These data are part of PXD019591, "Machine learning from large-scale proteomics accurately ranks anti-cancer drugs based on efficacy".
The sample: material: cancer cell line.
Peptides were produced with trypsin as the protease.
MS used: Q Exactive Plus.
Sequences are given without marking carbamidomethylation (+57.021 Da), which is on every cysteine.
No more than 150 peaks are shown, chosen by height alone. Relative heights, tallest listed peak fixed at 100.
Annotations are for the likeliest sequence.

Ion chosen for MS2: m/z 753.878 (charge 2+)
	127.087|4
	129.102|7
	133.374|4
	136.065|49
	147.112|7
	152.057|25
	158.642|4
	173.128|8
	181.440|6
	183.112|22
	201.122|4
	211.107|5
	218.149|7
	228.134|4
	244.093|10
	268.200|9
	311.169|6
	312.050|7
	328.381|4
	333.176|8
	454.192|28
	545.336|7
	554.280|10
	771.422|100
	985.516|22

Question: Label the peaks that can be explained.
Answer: 147.112: y1 +K; 218.149: y2 +A; 333.176: y3 +D; 771.422: y7; 985.516: y9 +DV; 129.102: y1-H2O; 201.122: y2-NH3; 183.112: b2-H3PO4; 244.093: internal QD; 554.280: internal PELVD

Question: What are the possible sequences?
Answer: LS[Phospho]LQDVPELVDAK
Estimated confidence: 99%
Not ruled out: -